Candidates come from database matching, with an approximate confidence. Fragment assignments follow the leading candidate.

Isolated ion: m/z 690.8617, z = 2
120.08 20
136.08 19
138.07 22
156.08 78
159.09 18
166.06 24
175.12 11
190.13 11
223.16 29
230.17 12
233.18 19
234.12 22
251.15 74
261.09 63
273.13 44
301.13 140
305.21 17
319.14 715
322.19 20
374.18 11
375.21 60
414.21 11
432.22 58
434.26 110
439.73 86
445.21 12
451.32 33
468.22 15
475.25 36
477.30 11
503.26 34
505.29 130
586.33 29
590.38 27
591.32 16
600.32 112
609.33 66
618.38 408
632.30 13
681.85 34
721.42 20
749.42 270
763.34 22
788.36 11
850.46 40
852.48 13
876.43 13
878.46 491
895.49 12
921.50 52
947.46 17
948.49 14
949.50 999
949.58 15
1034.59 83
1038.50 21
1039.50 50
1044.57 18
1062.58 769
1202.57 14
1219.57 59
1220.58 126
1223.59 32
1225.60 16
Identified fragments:
m/z 319.14: y2
m/z 432.22: y3
m/z 503.26: y4
m/z 632.30: y5
m/z 763.34: y6
m/z 876.43: y7
m/z 947.46: y8
m/z 434.26: b1
m/z 505.29: b2
m/z 618.38: b3
m/z 749.42: b4
m/z 878.46: b5
m/z 949.50: b6
m/z 1062.58: b7
m/z 600.32: b8^2
m/z 301.13: y2-18
m/z 414.21: y3-18
m/z 1044.57: b7-18
m/z 591.32: b8-18^2
m/z 477.30: a2
m/z 590.38: a3
m/z 721.42: a4
m/z 850.46: a5
m/z 921.50: a6
m/z 1034.59: a7
m/z 681.85: parent-18^2
m/z 223.16: int LH-28
m/z 251.15: int LH
m/z 261.09: int ME
m/z 322.19: int ALH
m/z 374.18: int LME
m/z 445.21: int ALME
m/z 136.08: immonium Y
m/z 305.21: tag ion
First choice: [TMTpro]-EALMEALHY
Conf.: 99%
Alternatives: none in contention
Mods: a TMTpro tag on the N-terminus
Molecular formula: C56[13C]7H98N12[15N]2O18S
Error: +0.6 ppm
Bond coverage: 8 of 8
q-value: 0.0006

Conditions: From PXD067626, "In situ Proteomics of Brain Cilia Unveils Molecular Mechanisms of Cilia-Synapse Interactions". Taxon: Mus musculus. Sample conditions: extract: streptavidin-enriched biotinylated proteins; fraction: fraction 4. Proteolysis: trypsin. Fragment ions were generated by HCD.